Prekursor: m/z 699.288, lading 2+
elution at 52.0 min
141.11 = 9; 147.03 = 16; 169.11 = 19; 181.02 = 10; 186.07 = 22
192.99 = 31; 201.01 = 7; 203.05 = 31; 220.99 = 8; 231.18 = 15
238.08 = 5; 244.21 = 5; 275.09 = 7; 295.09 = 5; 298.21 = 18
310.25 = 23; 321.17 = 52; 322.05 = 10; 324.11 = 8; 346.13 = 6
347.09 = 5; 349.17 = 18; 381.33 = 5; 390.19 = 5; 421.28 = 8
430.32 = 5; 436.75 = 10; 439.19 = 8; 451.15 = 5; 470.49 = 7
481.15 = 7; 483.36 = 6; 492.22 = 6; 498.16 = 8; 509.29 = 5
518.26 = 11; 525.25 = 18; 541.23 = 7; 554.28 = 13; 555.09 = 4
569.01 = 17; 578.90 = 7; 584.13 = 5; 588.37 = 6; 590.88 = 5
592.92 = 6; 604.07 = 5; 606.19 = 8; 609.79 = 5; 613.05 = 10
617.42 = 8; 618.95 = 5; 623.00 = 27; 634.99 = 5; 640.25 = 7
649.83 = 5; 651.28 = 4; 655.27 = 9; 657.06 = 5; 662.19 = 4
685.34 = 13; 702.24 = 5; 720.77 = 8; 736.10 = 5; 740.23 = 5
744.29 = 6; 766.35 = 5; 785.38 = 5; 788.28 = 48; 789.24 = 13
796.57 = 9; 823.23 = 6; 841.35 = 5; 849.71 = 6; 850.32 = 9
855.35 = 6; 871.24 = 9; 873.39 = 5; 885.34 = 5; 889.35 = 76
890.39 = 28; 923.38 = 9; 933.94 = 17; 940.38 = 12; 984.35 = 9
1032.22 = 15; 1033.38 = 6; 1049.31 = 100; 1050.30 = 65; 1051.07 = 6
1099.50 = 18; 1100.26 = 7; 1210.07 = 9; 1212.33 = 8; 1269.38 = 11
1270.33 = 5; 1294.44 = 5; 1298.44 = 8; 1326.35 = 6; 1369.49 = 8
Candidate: AGGYC(cam)TSFDEYK [firm]
Modifications: carbamidomethylation on C5
Elemental formula: C61H84N14O22S
Share of listed intensity explained: 46%
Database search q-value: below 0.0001
Observed mass: 1396.561 Da
Ions assigned:
147.03: y1
186.07: b3
310.25: y2
321.17: a4
349.17: b4
421.28: y3-H2O
439.19: y3
481.15: a5
509.29: b5
525.25: y8++
554.28: y4
555.09: y4 isotope
788.28: y6
789.24: y6 isotope
889.35: y7
890.39: y7 isotope
1049.31: y8
1050.30: y8 isotope
1212.33: y9
1269.38: y10
1270.33: y10 isotope
1326.35: y11

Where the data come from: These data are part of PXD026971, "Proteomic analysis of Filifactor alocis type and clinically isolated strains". Species: Filifactor alocis. Sample conditions: material: cells; medium: fastidious anaerobe agar; time: 3 days; extract: tryptic digest (PreOmics iST). The digestion used trypsin. Instrument: Orbitrap Fusion; fragmentation: HCD. Fragment m/z values are accurate only to about 0.5.